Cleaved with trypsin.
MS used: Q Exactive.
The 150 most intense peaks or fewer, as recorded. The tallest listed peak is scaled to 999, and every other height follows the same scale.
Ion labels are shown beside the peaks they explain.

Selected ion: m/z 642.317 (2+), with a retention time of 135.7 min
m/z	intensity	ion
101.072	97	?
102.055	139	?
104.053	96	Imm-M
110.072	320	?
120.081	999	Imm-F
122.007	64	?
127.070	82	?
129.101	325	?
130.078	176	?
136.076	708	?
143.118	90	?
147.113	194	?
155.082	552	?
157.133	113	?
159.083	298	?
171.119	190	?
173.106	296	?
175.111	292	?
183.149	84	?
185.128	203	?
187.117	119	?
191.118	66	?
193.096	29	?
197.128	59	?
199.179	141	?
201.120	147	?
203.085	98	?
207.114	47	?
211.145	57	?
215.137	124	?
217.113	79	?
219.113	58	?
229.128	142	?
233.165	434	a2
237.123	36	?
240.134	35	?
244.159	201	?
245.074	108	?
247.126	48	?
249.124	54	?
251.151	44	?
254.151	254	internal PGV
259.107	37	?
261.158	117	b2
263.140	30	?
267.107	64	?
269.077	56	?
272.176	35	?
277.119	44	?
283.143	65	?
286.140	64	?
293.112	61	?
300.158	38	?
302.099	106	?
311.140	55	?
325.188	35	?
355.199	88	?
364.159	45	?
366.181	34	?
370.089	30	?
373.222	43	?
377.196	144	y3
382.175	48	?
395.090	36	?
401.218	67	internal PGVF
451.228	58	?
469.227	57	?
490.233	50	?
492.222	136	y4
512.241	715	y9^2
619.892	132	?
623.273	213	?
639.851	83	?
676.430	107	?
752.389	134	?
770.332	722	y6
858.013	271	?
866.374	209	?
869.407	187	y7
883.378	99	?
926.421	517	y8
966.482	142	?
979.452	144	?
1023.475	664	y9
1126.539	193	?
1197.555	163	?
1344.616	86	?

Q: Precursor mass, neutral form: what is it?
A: The neutral mass is 1282.619 Da, from (m/z − 1.00728) × 2.

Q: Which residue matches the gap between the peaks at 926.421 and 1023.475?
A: For a gap of 97.054, the match is proline (P), with residue mass 97.053.

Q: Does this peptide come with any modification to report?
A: Nope.

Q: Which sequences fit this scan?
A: FLPGVFMDAMR
How sure: almost certain
Probable co-eluting peptide: IGDEYFAFITDC[+45.9877]KEPK (3+, m/z 641.30): 147.113 -> y1, 286.140 -> b3, 866.374 -> y7, 979.452 -> y8, 1197.555 -> y10